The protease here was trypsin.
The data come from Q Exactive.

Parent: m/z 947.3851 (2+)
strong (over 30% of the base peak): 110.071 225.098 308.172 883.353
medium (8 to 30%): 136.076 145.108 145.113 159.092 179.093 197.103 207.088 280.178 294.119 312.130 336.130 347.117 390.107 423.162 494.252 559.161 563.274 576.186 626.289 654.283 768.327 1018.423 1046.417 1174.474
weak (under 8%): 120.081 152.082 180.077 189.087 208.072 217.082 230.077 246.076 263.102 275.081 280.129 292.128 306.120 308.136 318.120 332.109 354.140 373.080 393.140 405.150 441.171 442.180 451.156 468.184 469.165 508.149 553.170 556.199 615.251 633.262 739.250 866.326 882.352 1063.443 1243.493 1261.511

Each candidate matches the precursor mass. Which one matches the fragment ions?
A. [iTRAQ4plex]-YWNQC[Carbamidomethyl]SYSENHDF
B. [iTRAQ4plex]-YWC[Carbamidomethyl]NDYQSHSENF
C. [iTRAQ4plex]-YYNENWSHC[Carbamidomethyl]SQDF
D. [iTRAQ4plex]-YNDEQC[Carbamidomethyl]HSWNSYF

It's B: [iTRAQ4plex]-YWC[Carbamidomethyl]NDYQSHSENF. Matched b and y ions: 2 for A, 10 for B, 1 for C and 1 for D.

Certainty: 0.99
Fragment assignments:
280.13	y2
633.26	y5
308.17	b1
494.25	b2
654.28	b3
768.33	b4
883.35	b5
1046.42	b6
1174.47	b7
1261.51	b8
263.10	y2-17
615.25	y5-18
866.33	b5-17
1243.49	b8-18
280.18	a1
626.29	a3
1018.42	a6
189.09	internal-SE-28
197.10	internal-SH-28
207.09	internal-SH-18
217.08	internal-SE
225.10	internal-SH
230.08	internal-ND
275.08	internal-C[Carbamidomethyl]N
292.13	internal-YQ
294.12	internal-SHS-18
312.13	internal-SHS
336.13	internal-HSE-18
347.12	internal-WC[Carbamidomethyl]
354.14	internal-HSE
390.11	internal-C[Carbamidomethyl]ND
393.14	internal-NDY
441.17	internal-SHSE
468.18	internal-HSEN
553.17	internal-C[Carbamidomethyl]NDY
576.19	internal-WC[Carbamidomethyl]ND
110.07	imm H
120.08	imm F
136.08	imm Y
159.09	imm W
145.11	whole tag